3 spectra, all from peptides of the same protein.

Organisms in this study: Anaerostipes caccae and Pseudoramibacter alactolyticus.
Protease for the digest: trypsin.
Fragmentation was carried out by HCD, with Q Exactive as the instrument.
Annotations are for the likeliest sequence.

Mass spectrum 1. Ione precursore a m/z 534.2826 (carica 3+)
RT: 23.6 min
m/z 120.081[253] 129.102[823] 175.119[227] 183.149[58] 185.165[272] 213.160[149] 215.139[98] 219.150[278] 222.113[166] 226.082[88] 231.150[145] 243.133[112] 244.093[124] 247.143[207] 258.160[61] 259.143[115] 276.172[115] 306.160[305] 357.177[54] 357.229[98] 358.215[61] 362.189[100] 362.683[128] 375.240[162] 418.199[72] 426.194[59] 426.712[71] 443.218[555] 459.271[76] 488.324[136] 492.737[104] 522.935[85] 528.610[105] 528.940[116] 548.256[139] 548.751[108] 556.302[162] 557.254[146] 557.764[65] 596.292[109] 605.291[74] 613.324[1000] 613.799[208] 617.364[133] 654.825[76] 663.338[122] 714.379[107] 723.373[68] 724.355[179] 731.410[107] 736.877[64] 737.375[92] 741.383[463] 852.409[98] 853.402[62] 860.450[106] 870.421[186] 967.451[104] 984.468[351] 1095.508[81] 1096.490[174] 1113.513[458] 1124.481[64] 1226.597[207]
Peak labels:
mz,ion
175.119,y1
306.160,y2
443.218,y3
222.113,y3^2
556.302,y4
613.324,y5
741.383,y6
870.421,y7
984.468,y8
492.737,y8^2
1113.513,y9
557.254,y9^2
1226.597,y10
613.799,y10^2
663.338,y11^2
736.877,y12^2
276.172,b2
375.240,b3
488.324,b4
617.364,b5
731.410,b6
860.450,b7
426.194,y3-NH3
596.292,y5-NH3
724.355,y6-NH3
362.683,y6-NH3^2
852.409,y7-H2O
853.402,y7-NH3
426.712,y7-H2O^2
967.451,y8-NH3
1095.508,y9-H2O
1096.490,y9-NH3
548.256,y9-H2O^2
548.751,y9-NH3^2
605.291,y10-NH3^2
654.825,y11-NH3^2
258.160,b2-H2O
259.143,b2-NH3
357.229,b3-H2O
358.215,b3-NH3
714.379,b6-NH3
528.610,precursor-NH3^3
185.165,internal VI-CO
213.160,internal VI
215.139,internal IE-CO
219.150,internal FV-CO
226.082,internal EN-H2O
243.133,internal IE
244.093,internal EN
247.143,internal FV
357.177,internal IEN
120.081,imm(F)
528.940,precursor-NH3^3 isotope
737.375,y12^2 isotope
Proposed sequence: KFVIENEQGLHMR 99%

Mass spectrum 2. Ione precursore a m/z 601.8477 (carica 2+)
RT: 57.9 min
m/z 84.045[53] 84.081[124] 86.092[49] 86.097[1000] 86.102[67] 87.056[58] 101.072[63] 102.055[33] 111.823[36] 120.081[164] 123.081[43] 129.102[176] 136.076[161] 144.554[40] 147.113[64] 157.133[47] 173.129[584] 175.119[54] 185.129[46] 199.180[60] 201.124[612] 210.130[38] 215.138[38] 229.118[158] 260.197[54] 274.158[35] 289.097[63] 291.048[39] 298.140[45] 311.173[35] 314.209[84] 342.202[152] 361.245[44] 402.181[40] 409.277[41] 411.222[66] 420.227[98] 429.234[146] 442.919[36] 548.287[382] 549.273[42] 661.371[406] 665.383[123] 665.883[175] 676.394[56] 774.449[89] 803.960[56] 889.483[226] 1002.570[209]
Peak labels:
mz,ion
147.113,y1
260.197,y2
420.227,y3
548.287,y5
661.371,y6
774.449,y7
889.483,y8
1002.570,y9
201.124,b2
314.209,b3
429.234,b4
129.102,y1-H2O
411.222,b4-H2O
173.129,a2
229.118,internal LN[Deamidated]
289.097,internal GAC[Carbamidomethyl]
342.202,internal LLN[Deamidated]
402.181,internal IGAC[Carbamidomethyl]
84.081,imm(K-NH3)
86.097,imm(L/I)
Proposed sequence: SLLN[Deamidated]IIGAC[Carbamidomethyl]IK 99%

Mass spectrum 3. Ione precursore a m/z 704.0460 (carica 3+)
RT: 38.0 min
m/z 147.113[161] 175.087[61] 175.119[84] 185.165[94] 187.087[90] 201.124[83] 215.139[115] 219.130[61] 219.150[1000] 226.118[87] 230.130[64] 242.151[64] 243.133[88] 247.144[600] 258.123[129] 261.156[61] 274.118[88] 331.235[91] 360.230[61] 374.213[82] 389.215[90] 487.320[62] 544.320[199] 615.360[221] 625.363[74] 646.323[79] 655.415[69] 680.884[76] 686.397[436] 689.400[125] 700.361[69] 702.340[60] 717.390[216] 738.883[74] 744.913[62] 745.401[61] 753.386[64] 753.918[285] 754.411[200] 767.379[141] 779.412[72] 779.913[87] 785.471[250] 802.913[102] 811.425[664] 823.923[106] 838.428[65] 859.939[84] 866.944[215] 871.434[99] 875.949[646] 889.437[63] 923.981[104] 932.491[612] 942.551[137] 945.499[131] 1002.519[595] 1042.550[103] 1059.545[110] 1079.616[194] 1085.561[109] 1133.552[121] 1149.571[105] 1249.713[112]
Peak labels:
mz,ion
147.113,y1
331.235,y3
487.320,y5
655.415,y7
942.551,y9
1079.616,y10
1249.713,y12
625.363,y12^2
689.400,y13^2
753.918,y14^2
811.425,y15^2
875.949,y16^2
932.491,y17^2
247.144,b2
360.230,b3
201.124,y2-NH3
680.884,y13-NH3^2
744.913,y14-H2O^2
745.401,y14-NH3^2
802.913,y15-NH3^2
866.944,y16-H2O^2
923.981,y17-NH3^2
219.150,a2
215.139,internal IE-CO
226.118,internal PAG
243.133,internal IE
Proposed sequence: FVIEN[Deamidated]EQGLHMRPAGVLAK 95%

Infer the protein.
Phosphocarrier, HPr family (ANACAC_03720, B0MJA8, Anaerostipes caccae).

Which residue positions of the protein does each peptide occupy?
KFVIENEQGLHMR (5-17), FVIENEQGLHMRPAGVLAK (6-24), SLLNIIGACIK (46-56).

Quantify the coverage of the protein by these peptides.
The peptides include 31 of the 87 residues of the protein (36%).